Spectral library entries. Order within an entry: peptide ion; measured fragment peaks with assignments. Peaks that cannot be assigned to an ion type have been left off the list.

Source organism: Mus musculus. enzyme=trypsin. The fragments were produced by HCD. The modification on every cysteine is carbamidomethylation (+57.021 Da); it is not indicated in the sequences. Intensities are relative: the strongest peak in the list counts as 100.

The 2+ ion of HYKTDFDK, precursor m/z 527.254
    (101.108 2) = imm K
    (110.072 100) = imm H
    (120.081 17) = imm F
    (129.103 53) = y1-18
    (130.087 27) = y1-17
    (136.076 9) = imm Y
    (147.113 26) = y1
    (217.082 4) = int(TD)
    (230.151 1) = int(KT)
    (235.108 3) = int(DF-28)
    (244.130 3) = y2-18
    (245.114 2) = y2-17
    (262.140 15) = y2
    (263.103 3) = int(DF)
    (273.135 38) = a2
    (292.166 6) = int(YK)
    (301.130 29) = b2
    (314.148 2) = b5-18^2
    (323.154 2) = b5^2
    (327.167 1) = int(KTD-18)
    (345.177 3) = int(KTD)
    (364.151 2) = int(TDF)
    (391.200 1) = y3-18
    (393.212 1) = int(YKT)
    (409.209 12) = y3
    (411.214 3) = b3-18
    (429.226 1) = b3
    (479.178 2) = int(TDFD)
    (492.244 2) = int(KTDF)
    (508.240 3) = int(YKTD)
    (524.236 4) = y4
    (607.274 7) = y5-18
    (625.284 11) = y5
    (627.285 2) = b5-18
    (645.300 4) = b5
    (735.368 2) = y6-18
    (753.379 9) = y6
    (764.376 1) = a6
    (792.370 1) = b6
    (898.436 1) = y7-18
    (907.392 2) = b7
    (916.443 9) = y7
Conf.: 99%

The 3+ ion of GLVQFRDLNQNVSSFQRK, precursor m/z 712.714
    (101.071 25) = imm Q
    (120.081 15) = imm F
    (129.102 18) = y1-18
    (130.086 8) = y1-17
    (143.118 100) = a2
    (147.113 11) = y1
    (171.113 54) = b2
    (186.124 8) = int(NV-28)
    (200.140 33) = int(VQ-28)
    (214.118 4) = int(NV)
    (228.134 21) = int(VQ)
    (243.109 8) = int(NQ)
    (270.181 12) = b3
    (276.134 4) = int(QF)
    (303.214 5) = y2
    (333.190 5) = y5^2
    (376.706 10) = y6^2
    (431.273 7) = y3
    (522.285 4) = b9^2
    (578.341 10) = y4
    (665.373 24) = y5
    (735.380 8) = y6-17
    (752.405 90) = y6
    (796.421 5) = y13^2
    (816.438 14) = b7
    (851.474 22) = y7
    (861.439 16) = y14-17^2
    (869.946 16) = y14^2
    (901.523 7) = a8
    (924.979 6) = y15-18^2
    (925.473 19) = y15-17^2
    (929.519 9) = b8
    (933.983 14) = y15^2
    (948.489 6) = y8-17
    (965.515 18) = y8
    (975.007 5) = y16-17^2
    (983.516 11) = y16^2
    (1015.569 4) = a9
    (1043.563 21) = b9
    (1076.548 4) = y9-17
    (1171.625 5) = b10
    (1285.655 5) = b11
Conf.: 99%

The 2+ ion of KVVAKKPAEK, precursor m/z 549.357
    (101.108 3) = a1
    (129.103 100) = y1-18
    (130.087 12) = y1-17
    (147.113 16) = y1
    (210.160 2) = b2-18
    (211.144 3) = b2-17
    (228.171 3) = b2
    (258.144 1) = y2-18
    (276.156 2) = y2
    (298.140 2) = int(PAE)
    (309.230 2) = b3-18
    (328.233 2) = int(AKK)
    (426.234 3) = y4-18
    (435.773 5) = y8^2
    (444.246 32) = y4
    (485.308 3) = y9^2
    (526.374 2) = b5
    (572.340 7) = y5
    (700.437 5) = y6
    (771.472 7) = y7
    (870.544 16) = y8
    (969.609 3) = y9
Conf.: 99%

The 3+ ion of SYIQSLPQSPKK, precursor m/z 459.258
    (101.071 7) = imm Q
    (129.102 35) = y1-18
    (130.086 18) = y1-17
    (136.076 39) = imm Y
    (147.113 24) = y1
    (157.097 2) = int(SP-28)
    (173.129 12) = int(SL-28)
    (185.092 3) = int(SP)
    (188.103 2) = int(QS-28)
    (198.087 8) = int(QS-18)
    (198.124 2) = int(PQ-28)
    (201.123 5) = int(SL)
    (216.098 6) = int(QS)
    (223.108 100) = a2
    (226.118 9) = int(PQ)
    (226.155 21) = int(PK)
    (242.150 12) = int(IQ)
    (251.103 22) = b2
    (257.197 2) = y2-18
    (275.208 5) = y2
    (294.181 4) = y5^2
    (295.139 2) = int(PQS-18)
    (295.175 3) = int(SPK-18)
    (311.171 11) = int(IQS-18)
    (313.151 9) = int(PQS)
    (313.187 6) = int(SPK)
    (329.182 7) = int(IQS)
    (333.700 3) = y6-18^2
    (342.706 16) = y6^2
    (354.250 2) = y3-18
    (364.186 3) = b3
    (372.261 18) = y3
    (441.282 4) = y4-18
    (497.788 6) = y9-18^2
    (498.286 6) = y9-18^2 iso1
    (538.298 3) = int(PQSPK)
    (569.341 2) = y5-18
    (570.323 2) = y5-17
    (587.352 4) = y5
    (666.394 4) = y6-18
    (684.404 44) = y6
    (797.487 5) = y7
    (884.520 14) = y8
Conf.: 99%